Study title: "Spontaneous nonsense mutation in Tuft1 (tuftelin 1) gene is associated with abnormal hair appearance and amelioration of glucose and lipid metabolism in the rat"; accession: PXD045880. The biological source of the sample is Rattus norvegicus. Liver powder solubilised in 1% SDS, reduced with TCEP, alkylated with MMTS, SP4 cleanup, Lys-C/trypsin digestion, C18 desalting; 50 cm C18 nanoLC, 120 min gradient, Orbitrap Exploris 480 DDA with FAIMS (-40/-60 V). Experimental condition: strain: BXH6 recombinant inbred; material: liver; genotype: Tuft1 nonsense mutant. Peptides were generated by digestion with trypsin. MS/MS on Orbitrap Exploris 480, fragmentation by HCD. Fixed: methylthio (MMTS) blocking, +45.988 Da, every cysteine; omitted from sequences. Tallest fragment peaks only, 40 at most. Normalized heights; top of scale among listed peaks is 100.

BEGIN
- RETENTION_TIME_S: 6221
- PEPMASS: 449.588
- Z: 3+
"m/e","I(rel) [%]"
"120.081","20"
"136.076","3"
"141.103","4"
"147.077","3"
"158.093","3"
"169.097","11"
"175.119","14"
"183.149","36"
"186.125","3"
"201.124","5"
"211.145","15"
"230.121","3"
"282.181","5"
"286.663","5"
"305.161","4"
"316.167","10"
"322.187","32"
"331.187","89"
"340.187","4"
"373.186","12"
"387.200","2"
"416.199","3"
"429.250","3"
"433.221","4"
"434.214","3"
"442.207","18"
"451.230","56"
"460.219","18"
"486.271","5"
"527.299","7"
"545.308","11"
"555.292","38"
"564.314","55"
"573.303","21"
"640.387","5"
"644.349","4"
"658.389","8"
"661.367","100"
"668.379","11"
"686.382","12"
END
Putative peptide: IPAFGSIPIEFR
Reliability: 0.99
Elemental formula: C65H99N15O16
Share of listed intensity explained: 91%
Backbone bonds with an ion: 10 of 11
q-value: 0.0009
From protein: Xanthine dehydrogenase/oxidase (Xdh, P22985)
Protein positions: 1229-1240
Species: Rattus norvegicus
Measured neutral mass: 1345.742 Da
Order not fixed by the main ion series: I1-P2
Interpreted peaks: 661.367 = y5; 331.187 = y5^2; 451.230 = y3; 564.314 = y4; 555.292 = b6-H2O; 183.149 = a2; 322.187 = y2; 573.303 = b6; 120.081 = Imm-F; 460.219 = PAFGS internal; 211.145 = b2; 175.119 = y1; 686.382 = b7; 373.186 = PAFG internal; 545.308 = a6; 668.379 = b7-H2O; 169.097 = PA internal; 316.167 = PAF internal; 658.389 = a7; 201.124 = SI internal; 486.271 = b5; 282.181 = b3; 433.221 = y3-H2O; 141.103 = PA-CO internal; 340.187 = PIE internal; 305.161 = y2-NH3; 429.250 = b4; 158.093 = y1-NH3